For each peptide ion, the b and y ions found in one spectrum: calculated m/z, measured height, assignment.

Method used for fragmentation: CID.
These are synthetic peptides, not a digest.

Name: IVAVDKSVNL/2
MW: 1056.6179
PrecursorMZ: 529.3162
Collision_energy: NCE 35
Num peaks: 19
213.160 26 b2
246.145 7 y2
284.197 11 b3
345.213 2 y3
383.265 9 b4
423.240 3 y8++
432.245 2 y4
463.769 54 b9++
472.774 6 y9++
498.292 5 b5
560.340 3 y5
626.387 2 b6
675.367 24 y6
713.419 3 b7
774.436 15 y7
812.488 18 b8
845.473 100 y8
926.531 5 b9
944.541 3 y9

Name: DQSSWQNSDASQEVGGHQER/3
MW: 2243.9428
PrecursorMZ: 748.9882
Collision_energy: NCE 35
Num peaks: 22
244.093 9 b2
313.654 3 y5++
331.125 4 b3
342.165 1 y6++
418.157 2 b4
563.765 3 y10++
569.279 2 y4
599.284 4 y11++
604.236 3 b5
626.300 2 y5
656.797 5 y12++
683.322 7 y6
700.313 10 y13++
732.295 11 b6
757.335 7 y14++
782.390 3 y7
821.364 29 y15++
846.338 2 b7
911.433 2 y8
914.404 39 y16++
957.920 48 y17++
1001.436 100 y18++

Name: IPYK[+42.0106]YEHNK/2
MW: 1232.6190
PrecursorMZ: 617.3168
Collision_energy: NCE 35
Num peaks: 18
211.144 1 b2
261.156 5 y2
374.207 1 b3
398.215 4 y3
430.717 5 y6++
487.243 4 b7++
512.248 15 y7++
527.257 3 y4
544.313 15 b4
560.775 100 y8++
690.321 10 y5
707.376 2 b5
836.419 5 b6
860.426 9 y6
973.478 9 b7
1023.489 12 y7
1087.521 3 b8
1120.542 3 y8

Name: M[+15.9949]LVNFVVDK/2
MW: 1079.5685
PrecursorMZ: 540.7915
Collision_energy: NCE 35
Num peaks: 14
261.127 26 b2
262.140 17 y2
360.195 45 b3
361.208 26 y3
460.277 13 y4
474.238 5 b4
607.345 15 y5
621.307 7 b5
720.375 10 b6
721.388 80 y6
819.443 12 b7
820.456 100 y7
933.540 7 y8
934.470 8 b8